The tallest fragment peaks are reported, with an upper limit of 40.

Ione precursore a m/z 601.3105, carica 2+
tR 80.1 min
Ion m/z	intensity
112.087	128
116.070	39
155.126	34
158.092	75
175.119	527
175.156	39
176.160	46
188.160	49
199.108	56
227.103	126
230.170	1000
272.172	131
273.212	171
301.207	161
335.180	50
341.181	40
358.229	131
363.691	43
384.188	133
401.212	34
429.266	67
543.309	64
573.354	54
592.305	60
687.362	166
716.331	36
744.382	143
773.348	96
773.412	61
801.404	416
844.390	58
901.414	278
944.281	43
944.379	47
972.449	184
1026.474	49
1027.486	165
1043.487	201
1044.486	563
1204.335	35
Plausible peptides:
1. [TMT6plex]-AGAGGGSGGPER (prob. 99%)
Modified residues: a TMT 6/10/11-plex tag on the N-terminus
Formula: C45[13C]4H81N16[15N]O18
Calculated mass: 1200.6050 Da
Precursor error: +1.2 ppm
Backbone bonds with an ion: 9 of 11
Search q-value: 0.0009
Protein's organism: Chlamydomonas reinhardtii
Residues whose order the peaks leave open: G6-S7, P10-E11
Assigned peaks: 230.170 (intact tag), 175.119 (y1), 801.404 (b9), 901.414 (y11), 273.212 (a1), 687.362 (b7), 301.207 (b1), 744.382 (b8), 384.188 (y3-NH3), 358.229 (b2), 112.087 (imm. R-NH3), 227.103 (internal PE), 773.348 (y9), 158.092 (y1-NH3), 429.266 (b3), 543.309 (b5), 773.412 (a9), 592.305 (precursor-H2O++), 844.390 (y10), 199.108 (internal PE-CO), 716.331 (y8), 401.212 (y3)

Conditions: Source species: Chlamydomonas reinhardtii. Conditions of this sample: method: TMT 6-plex, Q Exactive Plus. Digestion of the proteins employed trypsin. Fragment ions were generated by HCD.